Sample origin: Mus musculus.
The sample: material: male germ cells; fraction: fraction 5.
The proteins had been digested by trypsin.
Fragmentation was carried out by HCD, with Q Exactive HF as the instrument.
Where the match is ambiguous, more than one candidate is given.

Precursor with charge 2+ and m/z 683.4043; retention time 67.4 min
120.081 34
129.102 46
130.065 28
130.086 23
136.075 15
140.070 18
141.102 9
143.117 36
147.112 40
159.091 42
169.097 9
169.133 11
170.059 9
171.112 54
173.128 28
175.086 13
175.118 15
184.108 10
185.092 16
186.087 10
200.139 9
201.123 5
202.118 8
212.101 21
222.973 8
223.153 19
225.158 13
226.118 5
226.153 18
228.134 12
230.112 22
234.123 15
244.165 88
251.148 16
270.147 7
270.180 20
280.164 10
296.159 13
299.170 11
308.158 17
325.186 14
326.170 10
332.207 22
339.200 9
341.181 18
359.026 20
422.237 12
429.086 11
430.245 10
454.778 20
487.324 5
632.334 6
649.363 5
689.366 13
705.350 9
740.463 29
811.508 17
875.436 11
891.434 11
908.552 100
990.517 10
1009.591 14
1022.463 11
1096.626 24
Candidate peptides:
- GLVSTPAGPVNLLK - 99%
Formula: C62H108N16O18 | Calculated mass: 1364.8028 Da | Precursor error: -6.4 ppm | Intensity explained: 38% | Protein: Msx2-interacting protein (Spen, Q62504) | Residues: 2678-2691
Peak identities:
120.081 34 ?
129.102 46 y1-H2O
130.065 28 ?
130.086 23 y1-NH3
136.075 15 ?
140.070 18 ?
141.102 9 ?
143.117 36 a2
147.112 40 y1
159.091 42 ?
169.097 9 ?
169.133 11 ?
170.059 9 ?
171.112 54 b2
173.128 28 ?
175.086 13 ?
175.118 15 ?
184.108 10 ?
185.092 16 ?
186.087 10 ?
200.139 9 ?
201.123 5 ?
202.118 8 ?
212.101 21 ?
222.973 8 ?
223.153 19 ?
225.158 13 ?
226.118 5 PAG internal
226.153 18 ?
228.134 12 ?
230.112 22 ?
234.123 15 ?
244.165 88 ?
251.148 16 ?
270.147 7 ?
270.180 20 b3
280.164 10 ?
296.159 13 ?
299.170 11 ?
308.158 17 ?
325.186 14 AGPV internal
326.170 10 ?
332.207 22 ?
339.200 9 b4-H2O
341.181 18 ?
359.026 20 ?
422.237 12 PAGPV internal
429.086 11 ?
430.245 10 ?
454.778 20 y9++
487.324 5 y4
632.334 6 ?
649.363 5 ?
689.366 13 ?
705.350 9 ?
740.463 29 y7
811.508 17 y8
875.436 11 ?
891.434 11 ?
908.552 100 y9
990.517 10 ?
1009.591 14 y10
1022.463 11 ?
1096.626 24 y11